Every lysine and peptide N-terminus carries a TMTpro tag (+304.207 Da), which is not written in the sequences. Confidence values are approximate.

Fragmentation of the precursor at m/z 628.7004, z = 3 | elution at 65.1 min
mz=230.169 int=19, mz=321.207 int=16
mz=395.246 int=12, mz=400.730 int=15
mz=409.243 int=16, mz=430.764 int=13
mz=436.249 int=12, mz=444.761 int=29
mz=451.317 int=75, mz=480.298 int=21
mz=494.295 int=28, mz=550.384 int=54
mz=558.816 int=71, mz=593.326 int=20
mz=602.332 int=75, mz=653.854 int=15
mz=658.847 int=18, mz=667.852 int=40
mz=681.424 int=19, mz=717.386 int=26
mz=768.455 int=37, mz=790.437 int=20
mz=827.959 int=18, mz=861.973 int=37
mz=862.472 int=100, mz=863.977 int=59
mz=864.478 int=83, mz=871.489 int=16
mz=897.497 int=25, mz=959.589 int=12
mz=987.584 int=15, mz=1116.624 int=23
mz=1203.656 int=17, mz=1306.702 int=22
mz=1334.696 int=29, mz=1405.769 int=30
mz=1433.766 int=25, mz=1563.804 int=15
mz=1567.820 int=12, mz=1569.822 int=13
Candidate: RVQEAVESMVK - very high, 99%
Modifications: only the fixed ones | Elemental formula: C69[13C]14H144N18[15N]4O24S | Monoisotopic mass: 1883.0796 Da | Backbone bonds with an ion: 7 of 10 | Observed mass: 1883.079 Da | Cleavage: one end was not made by the enzyme | Residues the ladder does not order: R1-E4
Marked peaks:
400.730 → b4-NH3²⁺
409.243 → b4²⁺
436.249 → b5-NH3²⁺
444.761 → b5²⁺
451.317 → y1
494.295 → b6²⁺
550.384 → y2
558.816 → b7²⁺
593.326 → b8-H2O²⁺
602.332 → b8²⁺
653.854 → y9-H2O²⁺
658.847 → b9-H2O²⁺
667.852 → b9²⁺
681.424 → y3
717.386 → b10²⁺
768.455 → y4
871.489 → b5-NH3
897.497 → y5
959.589 → a6
987.584 → b6
1116.624 → b7
1203.656 → b8
1306.702 → y9-H2O
1334.696 → b9
1405.769 → y10-H2O
1433.766 → b10

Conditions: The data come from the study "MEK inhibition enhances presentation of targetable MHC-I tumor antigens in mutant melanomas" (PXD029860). The biological material was derived from Homo sapiens. Recorded for this sample: strain: SK-MEL-2; material: melanoma cells. Protease used: trypsin. Fragment spectra were generated by HCD and measured on Orbitrap Exploris 480.